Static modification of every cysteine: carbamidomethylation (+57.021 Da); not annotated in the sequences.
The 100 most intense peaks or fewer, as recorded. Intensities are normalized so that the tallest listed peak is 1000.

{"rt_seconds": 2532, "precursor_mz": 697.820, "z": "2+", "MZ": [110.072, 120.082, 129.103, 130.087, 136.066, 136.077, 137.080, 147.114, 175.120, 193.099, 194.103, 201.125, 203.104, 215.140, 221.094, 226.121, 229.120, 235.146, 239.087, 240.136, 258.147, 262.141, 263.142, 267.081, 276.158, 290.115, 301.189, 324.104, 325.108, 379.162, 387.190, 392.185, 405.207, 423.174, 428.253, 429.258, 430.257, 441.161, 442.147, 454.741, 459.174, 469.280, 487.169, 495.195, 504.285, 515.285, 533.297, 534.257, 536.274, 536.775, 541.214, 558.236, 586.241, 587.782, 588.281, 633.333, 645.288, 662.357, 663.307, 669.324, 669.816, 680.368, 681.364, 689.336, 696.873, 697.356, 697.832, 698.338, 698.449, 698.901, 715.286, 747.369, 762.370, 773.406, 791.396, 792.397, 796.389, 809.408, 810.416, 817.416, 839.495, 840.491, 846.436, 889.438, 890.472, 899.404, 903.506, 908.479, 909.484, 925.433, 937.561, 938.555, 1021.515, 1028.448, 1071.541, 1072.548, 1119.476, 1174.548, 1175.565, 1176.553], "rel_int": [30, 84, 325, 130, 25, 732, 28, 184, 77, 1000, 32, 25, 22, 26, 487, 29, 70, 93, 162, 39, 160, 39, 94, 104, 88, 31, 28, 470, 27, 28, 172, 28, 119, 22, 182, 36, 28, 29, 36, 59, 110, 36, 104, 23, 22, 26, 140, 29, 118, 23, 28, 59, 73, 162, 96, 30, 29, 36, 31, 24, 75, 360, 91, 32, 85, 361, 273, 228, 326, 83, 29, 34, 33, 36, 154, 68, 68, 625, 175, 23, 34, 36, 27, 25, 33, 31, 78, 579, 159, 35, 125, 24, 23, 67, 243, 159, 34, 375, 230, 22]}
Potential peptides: {"YCYVEFKEEK": "90%"}
Modifications: only the fixed ones | Formula: C64H91N13O20S | Monoisotopic mass: 1393.6224 Da | Explained intensity: 51% | Cleavages seen: 7 of 9 | From protein: Spliceosome associated factor 3, U4/U6 recycling protein (SART3, Q15020) | Residues: 748-757 | Protein's organism: Homo sapiens | Neutral mass: 1393.625 Da | Residues whose order the peaks leave open: Y1-C2, K7-E8
Assigned peaks: {"120.082": "F immonium", "129.103": "y1-H2O", "130.087": "y1-NH3", "136.077": "Y immonium", "137.080": "Y immonium isotope", "147.114": "y1", "201.125": "int VE-CO", "229.120": "int VE", "235.146": "int YV-CO", "258.147": "y2-H2O", "263.142": "int YV", "276.158": "y2", "324.104": "b2", "325.108": "b2 isotope", "387.190": "y3-H2O", "392.185": "int YVE", "405.207": "y6^2+", "423.174": "int CYV", "454.741": "y7^2+", "459.174": "a3", "487.169": "b3", "504.285": "int VEFK", "515.285": "y4-H2O", "533.297": "y4", "534.257": "int EFKE", "536.274": "y8^2+", "536.775": "y8^2+ isotope", "586.241": "b4", "662.357": "y5-H2O", "680.368": "y5", "715.286": "b5", "791.396": "y6-H2O", "792.397": "y6-H2O isotope", "809.408": "y6", "810.416": "y6 isotope", "890.472": "y7-H2O", "908.479": "y7", "909.484": "y7 isotope", "1071.541": "y8", "1072.548": "y8 isotope", "1119.476": "b8"}

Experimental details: Sample from Homo sapiens. Fragmentation used: HCD.